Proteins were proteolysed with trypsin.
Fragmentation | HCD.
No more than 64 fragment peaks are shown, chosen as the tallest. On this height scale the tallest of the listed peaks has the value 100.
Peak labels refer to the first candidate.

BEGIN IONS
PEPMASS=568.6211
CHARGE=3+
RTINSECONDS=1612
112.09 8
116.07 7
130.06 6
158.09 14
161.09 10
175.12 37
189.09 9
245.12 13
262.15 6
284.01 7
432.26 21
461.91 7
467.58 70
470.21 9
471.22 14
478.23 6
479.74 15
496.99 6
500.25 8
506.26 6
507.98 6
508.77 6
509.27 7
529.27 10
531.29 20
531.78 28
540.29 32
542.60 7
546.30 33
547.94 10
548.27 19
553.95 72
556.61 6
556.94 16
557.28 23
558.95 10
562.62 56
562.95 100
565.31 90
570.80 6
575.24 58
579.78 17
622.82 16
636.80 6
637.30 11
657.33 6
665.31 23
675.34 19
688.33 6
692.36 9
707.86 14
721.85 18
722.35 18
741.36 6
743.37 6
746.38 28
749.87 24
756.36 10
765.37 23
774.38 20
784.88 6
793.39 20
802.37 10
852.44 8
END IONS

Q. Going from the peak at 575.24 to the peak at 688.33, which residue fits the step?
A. The spacing of 113.09 matches leucine or isoleucine (L/I), whose residue mass is 113.08.

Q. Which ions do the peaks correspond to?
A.
175.12,y1
262.15,y2
432.26,y4
546.30,y5
675.34,y6
746.38,y7
508.77,y9++
565.31,y10++
622.82,y11++
467.58,y12+++
189.09,b2
575.24,b5
688.33,b6
802.37,b7
479.74,b8++
579.78,b10++
636.80,b11++
665.31,b12++
721.85,b13++
765.37,b14++
158.09,y1-NH3
245.12,y2-NH3
529.27,y5-NH3
657.33,y6-H2O
500.25,y9-NH3++
692.36,y12-NH3++
749.87,y13-NH3++
793.39,y14-NH3++
471.22,b8-NH3++
756.36,b14-H2O++
161.09,a2
774.38,a7
562.62,p-H2O+++
562.95,p-NH3+++
112.09,imm. R-NH3
509.27,y9++ M+1
722.35,b13++ M+1

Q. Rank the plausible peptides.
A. TSDRDLNRAENGLSR
Confidence: 99%